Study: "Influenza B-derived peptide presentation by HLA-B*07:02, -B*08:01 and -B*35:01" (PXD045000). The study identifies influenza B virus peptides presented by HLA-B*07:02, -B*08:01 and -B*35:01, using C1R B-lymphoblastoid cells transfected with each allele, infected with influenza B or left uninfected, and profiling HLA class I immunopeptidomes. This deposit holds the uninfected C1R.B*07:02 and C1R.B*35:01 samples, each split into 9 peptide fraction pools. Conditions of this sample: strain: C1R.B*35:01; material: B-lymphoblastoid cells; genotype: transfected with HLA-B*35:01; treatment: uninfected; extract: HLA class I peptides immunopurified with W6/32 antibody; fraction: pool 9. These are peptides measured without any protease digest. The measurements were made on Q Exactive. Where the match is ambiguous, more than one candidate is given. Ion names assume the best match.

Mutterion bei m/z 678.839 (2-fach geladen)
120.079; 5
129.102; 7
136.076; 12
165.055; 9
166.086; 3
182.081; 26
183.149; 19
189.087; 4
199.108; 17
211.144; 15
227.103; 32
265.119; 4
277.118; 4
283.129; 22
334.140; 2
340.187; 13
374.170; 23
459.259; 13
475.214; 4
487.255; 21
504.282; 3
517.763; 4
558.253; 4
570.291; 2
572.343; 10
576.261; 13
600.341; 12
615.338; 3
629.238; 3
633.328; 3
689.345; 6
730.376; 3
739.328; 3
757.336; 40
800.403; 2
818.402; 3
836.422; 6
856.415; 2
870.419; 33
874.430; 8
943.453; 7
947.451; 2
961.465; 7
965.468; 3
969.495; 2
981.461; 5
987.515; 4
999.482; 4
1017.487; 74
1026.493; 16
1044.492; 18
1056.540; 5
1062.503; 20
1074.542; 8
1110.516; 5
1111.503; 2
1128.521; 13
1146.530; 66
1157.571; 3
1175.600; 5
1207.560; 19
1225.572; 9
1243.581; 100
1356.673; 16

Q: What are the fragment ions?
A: 120.079 immonium F; 136.076 immonium Y; 182.081 y1; 183.149 a2; 189.087 int ST; 199.108 int PE-28; 211.144 b2; 227.103 int PE; 265.119 y2-18; 277.118 int EF; 283.129 y2; 340.187 b3; 374.170 int PEF; 459.259 a4; 487.255 b4; 504.282 int FIKD; 572.343 a5; 600.341 b5; 629.238 y6; 730.376 int PEFIKD; 739.328 y7-18; 757.336 y7; 870.419 y8; 969.495 b9-18; 987.515 b9; 999.482 y9-18; 1017.487 y9; 1056.540 b10-18; 1074.542 b10; 1128.521 y10-18; 1146.530 y10; 1175.600 b11; 1225.572 y11-18; 1243.581 y11; 1356.673 precursor

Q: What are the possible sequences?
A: {"LPEFIKDGSSTY": 0.99}

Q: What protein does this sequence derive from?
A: Protein THEMIS2 (THEMIS2, Q5TEJ8), residues 594 to 605.

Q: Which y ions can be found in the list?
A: y1, y2, y6, y7, y8, y9, y10 and y11.